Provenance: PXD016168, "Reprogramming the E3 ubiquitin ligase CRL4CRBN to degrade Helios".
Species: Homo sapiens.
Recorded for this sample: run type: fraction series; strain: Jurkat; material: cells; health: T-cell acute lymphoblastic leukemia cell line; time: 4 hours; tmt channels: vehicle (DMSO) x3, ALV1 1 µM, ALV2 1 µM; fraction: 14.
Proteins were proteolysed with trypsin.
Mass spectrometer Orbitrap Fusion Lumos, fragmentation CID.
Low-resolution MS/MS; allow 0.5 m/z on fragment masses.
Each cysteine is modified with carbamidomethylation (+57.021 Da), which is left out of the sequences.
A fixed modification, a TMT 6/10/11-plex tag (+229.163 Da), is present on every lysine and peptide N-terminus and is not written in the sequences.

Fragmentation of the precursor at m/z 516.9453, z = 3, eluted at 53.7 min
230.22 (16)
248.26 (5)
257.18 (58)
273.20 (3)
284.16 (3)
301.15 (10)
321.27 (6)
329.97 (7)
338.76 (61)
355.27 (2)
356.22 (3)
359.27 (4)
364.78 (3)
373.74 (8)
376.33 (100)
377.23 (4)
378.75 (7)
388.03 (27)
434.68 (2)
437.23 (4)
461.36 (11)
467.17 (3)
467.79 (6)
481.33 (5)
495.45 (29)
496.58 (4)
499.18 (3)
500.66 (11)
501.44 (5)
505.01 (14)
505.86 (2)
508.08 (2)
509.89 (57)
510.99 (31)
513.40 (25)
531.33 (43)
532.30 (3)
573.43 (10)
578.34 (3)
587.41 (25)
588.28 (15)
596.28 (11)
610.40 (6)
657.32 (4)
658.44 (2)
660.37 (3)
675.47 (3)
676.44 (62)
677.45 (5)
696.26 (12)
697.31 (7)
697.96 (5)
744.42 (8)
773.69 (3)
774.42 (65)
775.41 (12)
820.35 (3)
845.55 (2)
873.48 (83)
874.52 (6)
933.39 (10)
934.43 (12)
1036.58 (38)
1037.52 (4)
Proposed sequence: EGDGWVYHK, probability 99%
Modified residues: only the fixed ones
Chemical formula: C66[13C]8H107N15[15N]2O19
Backbone bonds with an ion: 7 of 8
From protein: Oxysterol-binding protein-related protein 11 (OSBPL11, Q9BXB4)
Residues: 726-734
Taxon: Homo sapiens
Peak identities: 257.18 (y2++) | 338.76 (y3++) | 376.33 (y1+) | 377.23 (y1+ isotope) | 388.03 (b5++) | 437.23 (b6++) | 481.33 (y5++) | 495.45 (y2-H2O+) | 496.58 (y2-H2O+ isotope) | 509.89 (y6++) | 513.40 (y2+) | 531.33 (b3+) | 532.30 (b3+ isotope) | 587.41 (b8++) | 596.28 (y8++) | 676.44 (y3+) | 677.45 (y3+ isotope) | 774.42 (b5+) | 775.41 (b5+ isotope) | 873.48 (b6+) | 874.52 (b6+ isotope) | 1036.58 (b7+) | 1037.52 (b7+ isotope)